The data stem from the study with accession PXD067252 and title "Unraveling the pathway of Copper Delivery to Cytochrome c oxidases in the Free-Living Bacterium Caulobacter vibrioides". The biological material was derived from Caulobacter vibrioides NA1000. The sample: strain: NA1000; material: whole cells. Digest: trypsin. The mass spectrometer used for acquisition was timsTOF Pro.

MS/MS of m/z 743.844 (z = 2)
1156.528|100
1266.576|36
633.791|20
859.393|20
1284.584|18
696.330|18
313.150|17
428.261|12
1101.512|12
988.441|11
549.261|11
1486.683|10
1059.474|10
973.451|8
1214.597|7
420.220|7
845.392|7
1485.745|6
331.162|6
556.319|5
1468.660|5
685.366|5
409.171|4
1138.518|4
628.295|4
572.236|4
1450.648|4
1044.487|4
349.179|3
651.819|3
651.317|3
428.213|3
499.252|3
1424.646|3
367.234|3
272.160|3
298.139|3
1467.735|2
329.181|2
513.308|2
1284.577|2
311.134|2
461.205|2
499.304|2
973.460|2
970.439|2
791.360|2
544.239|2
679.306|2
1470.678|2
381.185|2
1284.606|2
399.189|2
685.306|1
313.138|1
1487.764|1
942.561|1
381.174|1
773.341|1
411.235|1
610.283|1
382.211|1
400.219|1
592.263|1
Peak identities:
| m/z | ion |
|---|---|
| 349.179 | y3 |
| 420.220 | y4 |
| 549.261 | y5 |
| 696.330 | y6 |
| 859.393 | y7 |
| 988.441 | y8 |
| 1059.474 | y9 |
| 1156.528 | y10 |
| 1284.584 | y11 |
| 331.162 | b3 |
| 428.213 | b4 |
| 499.252 | b5 |
| 628.295 | b6 |
| 791.360 | b7 |
| 679.306 | y6-NH3 |
| 1266.576 | y11-H2O |
| 633.791 | y11-H2O²⁺ |
| 313.150 | b3-H2O |
| 610.283 | b6-H2O |
| 773.341 | b7-H2O |
| 400.219 | a4 |
| 1486.683 | parent |
| 298.139 | PAE internal |
| 461.205 | PAEY internal |
Ranked matches:
  TTQPAEYFEASSR (prob. 99%)
Modified residues: none
Molecular formula: C64H95N17O24
Calculated monoisotopic mass: 1485.6736 Da
Cleavages seen: 9 of 12
Source protein: TonB-dependent receptor (CCNA_03023, A0A0H3CAJ6)
Species: Caulobacter vibrioides
Order taken from the database: S11-R13
Probable second peptide in the scan: AISLGAQC(cam)EGAPGVR, 2+, precursor 743.38. Ions: b3 272.160, y4 428.261, y6 556.319, y7 685.366, y8 845.392, y9 973.451, y10 1044.487, y11 1101.512, y12 1214.597